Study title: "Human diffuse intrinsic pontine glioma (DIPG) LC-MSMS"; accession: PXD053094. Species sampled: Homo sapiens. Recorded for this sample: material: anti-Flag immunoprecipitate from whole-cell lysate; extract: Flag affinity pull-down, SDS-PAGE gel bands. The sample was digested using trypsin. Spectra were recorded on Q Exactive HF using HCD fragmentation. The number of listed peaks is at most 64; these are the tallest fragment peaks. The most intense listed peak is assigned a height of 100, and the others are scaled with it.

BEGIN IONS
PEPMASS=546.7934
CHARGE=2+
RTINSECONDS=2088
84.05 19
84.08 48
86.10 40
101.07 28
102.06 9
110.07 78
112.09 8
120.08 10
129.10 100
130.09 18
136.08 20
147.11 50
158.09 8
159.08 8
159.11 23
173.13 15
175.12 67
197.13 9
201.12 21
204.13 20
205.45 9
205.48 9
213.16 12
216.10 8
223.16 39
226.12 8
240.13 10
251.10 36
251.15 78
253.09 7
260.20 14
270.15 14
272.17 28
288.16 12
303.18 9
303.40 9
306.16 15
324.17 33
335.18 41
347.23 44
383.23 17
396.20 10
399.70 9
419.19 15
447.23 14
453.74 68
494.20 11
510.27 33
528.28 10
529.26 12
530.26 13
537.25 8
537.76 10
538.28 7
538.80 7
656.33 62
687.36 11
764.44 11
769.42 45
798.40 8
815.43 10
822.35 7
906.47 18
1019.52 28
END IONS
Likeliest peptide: SVHIC[+71.0371]HVAR, probability 98%
Chemical formula: C46H77N17O12S
Theoretical neutral mass: 1091.5658 Da
Precursor error: +5.9 ppm
Share of listed intensity explained: 32%
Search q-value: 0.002
Species: Homo sapiens
Precursor neutral mass: 1091.572 Da
Order taken from the database: S1-V2, H6-A8
Matched peaks:
175.12 → y1
656.33 → y5
769.42 → y6
906.47 → y7
453.74 → y7 2+
324.17 → b3
306.16 → b5 2+
158.09 → y1-NH3
159.11 → a2
538.28 → p-NH3 2+
86.10 → imm L/I
110.07 → imm H
112.09 → imm R-NH3